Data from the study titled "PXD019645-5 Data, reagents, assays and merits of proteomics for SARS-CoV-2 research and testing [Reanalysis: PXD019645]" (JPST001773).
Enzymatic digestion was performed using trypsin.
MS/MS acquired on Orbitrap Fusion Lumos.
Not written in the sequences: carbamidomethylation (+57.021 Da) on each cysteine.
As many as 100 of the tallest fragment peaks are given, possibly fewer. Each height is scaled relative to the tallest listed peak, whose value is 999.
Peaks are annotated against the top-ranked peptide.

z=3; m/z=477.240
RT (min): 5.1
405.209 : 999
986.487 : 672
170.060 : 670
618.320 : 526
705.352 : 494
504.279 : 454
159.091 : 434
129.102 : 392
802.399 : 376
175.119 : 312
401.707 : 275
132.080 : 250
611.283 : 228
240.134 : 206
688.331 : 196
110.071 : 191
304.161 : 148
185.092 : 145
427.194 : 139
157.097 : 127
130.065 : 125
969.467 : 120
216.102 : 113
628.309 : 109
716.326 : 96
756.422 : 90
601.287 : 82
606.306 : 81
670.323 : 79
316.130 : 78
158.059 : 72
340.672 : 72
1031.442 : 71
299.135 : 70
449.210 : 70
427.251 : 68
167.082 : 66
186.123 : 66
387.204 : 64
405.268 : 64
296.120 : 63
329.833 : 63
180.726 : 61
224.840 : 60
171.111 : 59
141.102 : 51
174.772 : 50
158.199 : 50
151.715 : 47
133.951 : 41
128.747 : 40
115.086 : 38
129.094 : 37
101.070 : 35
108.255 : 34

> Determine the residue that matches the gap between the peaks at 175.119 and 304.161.
The observed gap, 129.042, agrees with the residue mass of glutamate (E), 129.043.

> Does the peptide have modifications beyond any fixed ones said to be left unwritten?
None to report.

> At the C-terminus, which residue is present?
Arginine, symbol R.

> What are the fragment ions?
175.119 [y1], 304.161 [y2], 405.209 [y3], 504.279 [y4], 618.320 [y5], 705.352 [y6], 802.399 [y7], 401.707 [y7^2], 986.487 [y9], 316.130 [b2], 628.309 [b5], 688.331 [y6-NH3], 969.467 [y9-NH3], 427.194 [b3-NH3], 611.283 [b5-NH3], 157.097 [int PS-CO], 167.082 [int PS-H2O], 185.092 [int PS], 299.135 [int PSN], 159.091 [imm. W]

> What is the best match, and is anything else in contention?
  WEKPSPSNVTER	99%